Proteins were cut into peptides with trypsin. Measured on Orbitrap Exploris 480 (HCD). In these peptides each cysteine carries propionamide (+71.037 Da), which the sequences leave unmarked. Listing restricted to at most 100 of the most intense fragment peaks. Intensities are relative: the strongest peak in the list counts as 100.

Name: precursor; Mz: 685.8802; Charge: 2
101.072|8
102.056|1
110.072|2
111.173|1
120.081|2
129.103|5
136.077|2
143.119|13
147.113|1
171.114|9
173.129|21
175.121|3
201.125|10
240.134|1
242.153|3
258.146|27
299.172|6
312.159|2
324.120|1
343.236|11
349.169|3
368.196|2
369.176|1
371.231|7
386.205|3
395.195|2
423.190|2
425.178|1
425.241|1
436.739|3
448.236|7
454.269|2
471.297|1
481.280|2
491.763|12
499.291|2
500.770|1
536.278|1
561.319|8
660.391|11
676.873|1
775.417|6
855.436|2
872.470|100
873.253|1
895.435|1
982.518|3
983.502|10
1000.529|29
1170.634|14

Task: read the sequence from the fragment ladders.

The precursor sits at m/z 685.8802 with charge 2+, so the neutral mass is 1369.746 Da.

From the C-terminus, the y series, with water plus one proton (19.018) as its origin:
y1 175.121: +156.103 = R
y2 349.169: +174.048 = C(+71.04)
y3 448.236: +99.067 = V
y4 561.319: +113.083 = L/I
y5 660.391: +99.072 = V
y6 775.417: +115.026 = D
y7 872.470: +97.053 = P
y8 1000.529: +128.059 = Q
y10 1170.634: +170.105 = perhaps A + V, or G + L/I (order unknown)
Delta (MH+ - last y): 200.12 = perhaps L/I + S, or T + V (order unknown)

The b series is read from the N-terminus and starts from a proton (1.007):
b2 201.125: +200.118 = perhaps L/I + S, or T + V (order unknown)
b3 258.146: +57.021 = G
b4 371.231: +113.085 = L/I
b5 499.291: +128.060 = Q

Partial sequence: [200.118 Da]GLQPDVLVCR. L stands for leucine or isoleucine, which have the same mass.

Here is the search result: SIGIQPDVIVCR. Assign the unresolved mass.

Gap 200.118 -> SI (200.116)
The peptide's calculated mass is 1369.739 Da.

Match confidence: 0.99
Peak identities:
y1: 175.12
y2: 349.17
y3: 448.24
y4: 561.32
y5: 660.39
y6: 775.42
y7: 872.47
y7(2+): 436.74
y8: 1000.53
y8(2+): 500.77
y10: 1170.63
b2: 201.13
b3: 258.15
b4: 371.23
b5: 499.29
y7-17: 855.44
y8-18: 982.52
y8-17: 983.50
y8-18(2+): 491.76
b3-18: 240.13
b5-18: 481.28
a2: 173.13
a4: 343.24
a5: 471.30
precursor-18(2+): 676.87
int IG-28: 143.12
int IG: 171.11
int IQ: 242.15
int GIQ: 299.17
int PDV: 312.16
int PDVI: 425.24
Imm-Q: 101.07